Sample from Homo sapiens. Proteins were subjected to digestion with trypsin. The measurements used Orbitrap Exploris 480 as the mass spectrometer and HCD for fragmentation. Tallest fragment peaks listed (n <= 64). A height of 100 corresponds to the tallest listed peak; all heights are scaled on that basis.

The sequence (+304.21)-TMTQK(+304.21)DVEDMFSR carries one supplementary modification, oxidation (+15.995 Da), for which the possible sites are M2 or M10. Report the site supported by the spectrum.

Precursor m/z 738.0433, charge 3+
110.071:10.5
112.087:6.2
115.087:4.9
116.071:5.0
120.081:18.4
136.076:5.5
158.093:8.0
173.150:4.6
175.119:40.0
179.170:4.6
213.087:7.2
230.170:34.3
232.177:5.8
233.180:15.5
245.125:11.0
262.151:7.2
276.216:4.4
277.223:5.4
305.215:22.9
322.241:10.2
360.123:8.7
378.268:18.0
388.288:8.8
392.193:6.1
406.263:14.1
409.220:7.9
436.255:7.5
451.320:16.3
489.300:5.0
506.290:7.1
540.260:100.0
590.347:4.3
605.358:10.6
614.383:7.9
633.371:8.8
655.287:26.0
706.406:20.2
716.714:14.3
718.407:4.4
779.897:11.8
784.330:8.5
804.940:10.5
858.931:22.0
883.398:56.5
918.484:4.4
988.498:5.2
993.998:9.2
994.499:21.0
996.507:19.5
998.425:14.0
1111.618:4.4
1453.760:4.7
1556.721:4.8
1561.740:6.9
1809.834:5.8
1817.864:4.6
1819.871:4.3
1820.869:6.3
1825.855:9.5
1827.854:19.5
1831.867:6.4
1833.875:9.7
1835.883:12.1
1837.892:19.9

The modification resides on M2; written in full, (+304.21)-TM(+15.99)TQK(+304.21)DVEDMFSR. Checked against y4 at 540.260, y5 at 655.287 and y7 at 883.398: M2 fits, no fit for M10.

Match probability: 99%
Matched peaks:
  175.12 y1
  262.15 y2
  409.22 y3
  540.26 y4
  655.29 y5
  784.33 y6
  883.40 y7
  998.43 y8
  779.90 y10 2+
  406.26 b1
  158.09 y1-NH3
  245.13 y2-NH3
  392.19 y3-NH3
  489.30 b2-CH4SO
  590.35 b3-CH4SO
  718.41 b4-CH4SO
  378.27 a1
  716.71 prec-CH4SO 3+
  112.09 imm. R-NH3
  120.08 imm. F
  305.22 tag ion